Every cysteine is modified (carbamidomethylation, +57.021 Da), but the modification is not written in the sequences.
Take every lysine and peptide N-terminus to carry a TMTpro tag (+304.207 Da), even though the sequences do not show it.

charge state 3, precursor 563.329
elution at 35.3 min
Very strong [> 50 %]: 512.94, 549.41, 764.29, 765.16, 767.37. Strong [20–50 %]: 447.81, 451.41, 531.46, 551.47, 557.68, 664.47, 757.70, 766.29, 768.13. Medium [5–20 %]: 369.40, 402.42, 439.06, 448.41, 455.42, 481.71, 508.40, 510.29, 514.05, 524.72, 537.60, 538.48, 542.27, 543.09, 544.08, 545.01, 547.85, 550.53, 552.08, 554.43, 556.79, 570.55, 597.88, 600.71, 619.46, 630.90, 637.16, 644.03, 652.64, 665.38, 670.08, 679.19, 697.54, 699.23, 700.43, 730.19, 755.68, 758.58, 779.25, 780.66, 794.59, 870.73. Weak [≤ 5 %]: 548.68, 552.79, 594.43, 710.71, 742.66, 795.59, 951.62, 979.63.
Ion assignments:
402.42,y3
549.41,y4
664.47,y5
779.25,y6
951.62,y8
369.40,b1++
512.94,b4++
570.55,b5++
644.03,b6++
700.43,b7++
757.70,b8++
557.68,parent-H2O+++
550.53,y4 isotope
665.38,y5 isotope
Peptide matches:
#1 KTADDFLNR (99%)
Calculated mass: 1686.9550 Da; Matched intensity: 29%; Cleavages seen: 7 of 8; Protein: Cyclin-H (CCNH, P51946); Residues: 189-197; Species: Homo sapiens; Order taken from the database: T2-A3

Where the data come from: The specimen is from Homo sapiens. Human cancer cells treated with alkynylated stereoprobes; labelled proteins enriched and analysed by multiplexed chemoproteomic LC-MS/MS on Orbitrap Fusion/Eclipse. Sample conditions: strain: Ramos; material: cells. Protease for the digest: trypsin. Ion dissociation was performed by CID. Fragment tolerance: 0.5 m/z.